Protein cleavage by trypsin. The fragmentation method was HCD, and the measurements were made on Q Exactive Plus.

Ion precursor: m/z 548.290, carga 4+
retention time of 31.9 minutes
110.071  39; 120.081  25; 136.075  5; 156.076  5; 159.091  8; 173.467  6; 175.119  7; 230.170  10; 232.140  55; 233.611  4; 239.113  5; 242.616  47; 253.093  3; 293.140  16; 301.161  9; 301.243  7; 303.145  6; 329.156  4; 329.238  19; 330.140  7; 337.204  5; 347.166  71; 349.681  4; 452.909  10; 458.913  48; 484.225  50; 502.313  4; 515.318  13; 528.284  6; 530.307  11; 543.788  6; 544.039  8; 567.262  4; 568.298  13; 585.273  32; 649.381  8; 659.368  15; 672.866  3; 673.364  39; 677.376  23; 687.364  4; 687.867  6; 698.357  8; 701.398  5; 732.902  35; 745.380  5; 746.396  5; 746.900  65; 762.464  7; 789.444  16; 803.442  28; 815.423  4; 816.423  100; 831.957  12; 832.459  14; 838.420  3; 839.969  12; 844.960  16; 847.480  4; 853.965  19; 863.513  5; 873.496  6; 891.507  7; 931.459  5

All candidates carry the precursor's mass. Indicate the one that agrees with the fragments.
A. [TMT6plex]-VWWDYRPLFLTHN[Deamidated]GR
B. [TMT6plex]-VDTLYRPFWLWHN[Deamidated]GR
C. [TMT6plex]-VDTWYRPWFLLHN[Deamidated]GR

[TMT6plex]-VWWDYRPLFLTHN[Deamidated]GR, listed as A. Matched b and y ions: 24 for A, 8 for B and 8 for C.

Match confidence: 0.99
What each peak is:
H immonium: 110.071
F immonium: 120.081
Y immonium: 136.075
W immonium: 159.091
y1: 175.119
whole tag: 230.170
y2: 232.140
TH internal: 239.113
y4²⁺: 242.616
HN[Deamidated] internal: 253.093
y5²⁺: 293.140
a1: 301.243
y3-H2O: 329.156
b1: 329.238
y3-NH3: 330.140
y3: 347.166
y6²⁺: 349.681
y11³⁺: 458.913
y4: 484.225
b2: 515.318
y9²⁺: 528.284
YRPL internal: 530.307
prec-H2O⁴⁺: 543.788
prec-NH3⁴⁺: 544.039
y5-H2O: 567.262
b6²⁺: 568.298
y5: 585.273
b8²⁺: 673.364
y11²⁺: 687.867
y6: 698.357
b3: 701.398
y12²⁺: 745.380
b9²⁺: 746.900
b10²⁺: 803.442
b4: 816.423
y13²⁺: 838.420
b11-H2O²⁺: 844.960
b11²⁺: 853.965
y14²⁺: 931.459